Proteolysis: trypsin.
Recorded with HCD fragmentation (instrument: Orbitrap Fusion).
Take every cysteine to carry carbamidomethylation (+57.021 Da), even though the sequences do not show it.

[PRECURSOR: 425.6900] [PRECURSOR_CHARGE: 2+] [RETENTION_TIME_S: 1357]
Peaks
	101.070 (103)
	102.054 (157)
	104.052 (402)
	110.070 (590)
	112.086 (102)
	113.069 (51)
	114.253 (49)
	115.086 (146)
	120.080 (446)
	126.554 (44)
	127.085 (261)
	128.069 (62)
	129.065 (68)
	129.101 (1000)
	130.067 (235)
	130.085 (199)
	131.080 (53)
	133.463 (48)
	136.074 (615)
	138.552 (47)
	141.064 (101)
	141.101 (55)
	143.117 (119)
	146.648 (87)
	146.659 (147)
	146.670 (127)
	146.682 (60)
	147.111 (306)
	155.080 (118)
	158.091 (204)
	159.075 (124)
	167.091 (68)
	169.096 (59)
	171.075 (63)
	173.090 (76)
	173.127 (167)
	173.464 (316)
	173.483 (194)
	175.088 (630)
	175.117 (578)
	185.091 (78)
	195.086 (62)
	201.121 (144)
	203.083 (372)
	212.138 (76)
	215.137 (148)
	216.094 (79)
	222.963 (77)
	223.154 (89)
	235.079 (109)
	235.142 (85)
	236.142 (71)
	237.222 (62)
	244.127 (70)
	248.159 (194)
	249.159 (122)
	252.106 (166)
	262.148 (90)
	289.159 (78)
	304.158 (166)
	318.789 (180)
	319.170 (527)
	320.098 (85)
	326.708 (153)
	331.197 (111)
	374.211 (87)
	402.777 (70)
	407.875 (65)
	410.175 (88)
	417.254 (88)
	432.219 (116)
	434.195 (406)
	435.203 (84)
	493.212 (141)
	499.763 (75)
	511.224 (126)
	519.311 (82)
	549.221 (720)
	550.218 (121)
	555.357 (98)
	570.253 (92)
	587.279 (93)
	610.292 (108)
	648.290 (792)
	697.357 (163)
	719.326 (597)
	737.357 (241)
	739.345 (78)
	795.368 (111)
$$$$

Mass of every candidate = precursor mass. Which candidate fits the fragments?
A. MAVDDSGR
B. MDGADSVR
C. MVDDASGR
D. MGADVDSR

Candidate A: MAVDDSGR.

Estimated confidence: high, 99%
Identified fragments: {"y1": 175.12, "y3": 319.17, "y4": 434.20, "y5": 549.22, "y6": 648.29, "y7": 719.33, "b2": 203.08, "y1-17": 158.09, "a2": 175.09, "imm. M": 104.05, "imm. R-17": 112.09}